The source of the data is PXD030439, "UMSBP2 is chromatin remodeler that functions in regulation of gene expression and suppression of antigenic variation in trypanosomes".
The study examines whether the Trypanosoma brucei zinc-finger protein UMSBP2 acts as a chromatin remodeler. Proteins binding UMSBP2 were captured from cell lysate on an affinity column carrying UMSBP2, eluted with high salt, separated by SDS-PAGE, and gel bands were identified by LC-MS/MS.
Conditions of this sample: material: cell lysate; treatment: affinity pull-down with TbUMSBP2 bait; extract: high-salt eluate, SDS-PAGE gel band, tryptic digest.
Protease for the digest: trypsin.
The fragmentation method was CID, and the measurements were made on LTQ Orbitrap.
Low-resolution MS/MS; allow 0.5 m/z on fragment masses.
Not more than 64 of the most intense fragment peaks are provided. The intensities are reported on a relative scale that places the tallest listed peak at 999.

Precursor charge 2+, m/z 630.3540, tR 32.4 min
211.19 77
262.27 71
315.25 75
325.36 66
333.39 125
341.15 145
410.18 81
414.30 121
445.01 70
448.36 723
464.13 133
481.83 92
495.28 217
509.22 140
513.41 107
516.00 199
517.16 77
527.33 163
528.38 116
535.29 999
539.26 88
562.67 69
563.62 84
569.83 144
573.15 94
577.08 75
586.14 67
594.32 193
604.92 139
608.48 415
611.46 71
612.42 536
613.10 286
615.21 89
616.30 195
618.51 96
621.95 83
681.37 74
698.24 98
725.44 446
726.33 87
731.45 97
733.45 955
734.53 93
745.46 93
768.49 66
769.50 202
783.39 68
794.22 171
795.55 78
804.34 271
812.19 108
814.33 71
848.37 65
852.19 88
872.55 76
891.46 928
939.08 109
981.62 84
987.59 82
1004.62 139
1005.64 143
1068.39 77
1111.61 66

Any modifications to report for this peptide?
No modification to report.

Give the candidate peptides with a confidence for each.
VGVISAVVSDASR (confident)

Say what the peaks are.
262.27 -> y(2), 315.25 -> y(3)-H2O, 448.36 -> y(4), 527.33 -> b(6), 535.29 -> y(5), 608.48 -> b(7)-H2O, 616.30 -> y(6)-H2O, 725.44 -> b(8), 726.33 -> b(8) isotope, 733.45 -> y(7), 734.53 -> y(7) isotope, 795.55 -> b(9)-NH3, 804.34 -> y(8), 891.46 -> y(9), 987.59 -> y(10)-NH3, 1004.62 -> y(10)

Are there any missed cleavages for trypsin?
Zero.

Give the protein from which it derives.
Aspartate aminotransferase (Tb10.70.3710, Q38BN3), residues 257 to 269.

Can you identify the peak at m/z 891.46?
At m/z 891.46: y(9), corresponding to the last 9 residues (SAVVSDASR), charge 1+.